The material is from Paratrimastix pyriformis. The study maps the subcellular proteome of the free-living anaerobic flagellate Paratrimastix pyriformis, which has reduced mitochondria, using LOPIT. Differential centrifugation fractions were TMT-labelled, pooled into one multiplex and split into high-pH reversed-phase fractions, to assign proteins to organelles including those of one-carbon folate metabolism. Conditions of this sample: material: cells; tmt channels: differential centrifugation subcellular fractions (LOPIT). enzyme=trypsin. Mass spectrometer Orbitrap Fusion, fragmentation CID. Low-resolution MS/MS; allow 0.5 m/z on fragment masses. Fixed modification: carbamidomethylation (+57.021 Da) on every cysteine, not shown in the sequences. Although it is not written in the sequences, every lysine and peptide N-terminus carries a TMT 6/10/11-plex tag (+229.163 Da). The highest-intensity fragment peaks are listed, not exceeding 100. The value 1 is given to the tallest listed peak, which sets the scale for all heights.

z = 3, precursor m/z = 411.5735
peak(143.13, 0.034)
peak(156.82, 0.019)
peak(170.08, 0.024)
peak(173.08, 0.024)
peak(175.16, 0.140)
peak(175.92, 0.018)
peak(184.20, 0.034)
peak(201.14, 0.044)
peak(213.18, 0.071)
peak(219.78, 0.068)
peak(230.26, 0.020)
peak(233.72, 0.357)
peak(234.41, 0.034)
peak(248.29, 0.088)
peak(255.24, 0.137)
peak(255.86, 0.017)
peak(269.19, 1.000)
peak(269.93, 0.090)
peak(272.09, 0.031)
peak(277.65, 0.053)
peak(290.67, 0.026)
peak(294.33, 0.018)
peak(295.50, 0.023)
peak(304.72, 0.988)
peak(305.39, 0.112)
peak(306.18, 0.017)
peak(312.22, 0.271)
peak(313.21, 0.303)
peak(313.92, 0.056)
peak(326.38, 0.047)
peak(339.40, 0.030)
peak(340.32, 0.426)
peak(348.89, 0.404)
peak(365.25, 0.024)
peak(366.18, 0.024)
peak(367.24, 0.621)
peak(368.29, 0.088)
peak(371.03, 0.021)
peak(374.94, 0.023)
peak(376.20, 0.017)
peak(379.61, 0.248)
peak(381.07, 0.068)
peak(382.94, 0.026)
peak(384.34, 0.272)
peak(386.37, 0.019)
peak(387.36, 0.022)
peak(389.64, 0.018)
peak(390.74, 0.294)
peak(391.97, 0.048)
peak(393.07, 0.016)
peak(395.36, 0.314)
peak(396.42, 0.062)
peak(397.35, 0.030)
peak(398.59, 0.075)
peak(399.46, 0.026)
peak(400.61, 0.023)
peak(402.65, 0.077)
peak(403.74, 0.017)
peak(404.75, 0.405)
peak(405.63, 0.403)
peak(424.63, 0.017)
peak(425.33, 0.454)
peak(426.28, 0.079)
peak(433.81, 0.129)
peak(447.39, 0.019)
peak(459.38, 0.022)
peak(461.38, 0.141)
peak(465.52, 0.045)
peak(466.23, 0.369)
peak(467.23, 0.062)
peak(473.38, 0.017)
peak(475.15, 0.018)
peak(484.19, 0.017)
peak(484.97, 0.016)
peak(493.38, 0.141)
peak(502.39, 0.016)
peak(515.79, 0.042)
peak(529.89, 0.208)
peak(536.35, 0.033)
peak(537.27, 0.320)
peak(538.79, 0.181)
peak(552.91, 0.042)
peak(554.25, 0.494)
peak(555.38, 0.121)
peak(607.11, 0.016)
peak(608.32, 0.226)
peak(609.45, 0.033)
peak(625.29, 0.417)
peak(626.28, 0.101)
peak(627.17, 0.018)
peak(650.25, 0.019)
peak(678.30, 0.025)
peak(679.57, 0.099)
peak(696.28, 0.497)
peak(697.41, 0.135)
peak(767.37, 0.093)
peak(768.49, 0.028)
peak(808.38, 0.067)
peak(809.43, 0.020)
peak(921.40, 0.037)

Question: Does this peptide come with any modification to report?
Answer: No modifications to list.

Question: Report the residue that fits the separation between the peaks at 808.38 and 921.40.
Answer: Between the peaks lies a gap of 113.02, matching leucine or isoleucine (L/I), for which the residue mass is 113.08.

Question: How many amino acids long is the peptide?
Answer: The peptide has 9 residues.

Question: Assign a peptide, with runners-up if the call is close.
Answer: HVAAAELHR, 0.99

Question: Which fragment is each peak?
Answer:
mz,ion
175.16,y1
312.22,y2
425.33,y3
554.25,y4
277.65,y4^2
625.29,y5
313.21,y5^2
696.28,y6
348.89,y6^2
767.37,y7
384.34,y7^2
433.81,y8^2
367.24,b1
466.23,b2
233.72,b2^2
537.27,b3
269.19,b3^2
608.32,b4
304.72,b4^2
340.32,b5^2
808.38,b6
404.75,b6^2
921.40,b7
461.38,b7^2
529.89,b8^2
678.30,y6-18
368.29,b1 isotope
426.28,y3 isotope
467.23,b2 isotope
555.38,y4 isotope
609.45,b4 isotope
626.28,y5 isotope
697.41,y6 isotope
768.49,y7 isotope
809.43,b6 isotope

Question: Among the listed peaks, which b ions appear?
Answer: b1, b2, b3, b4, b5, b6, b7 and b8.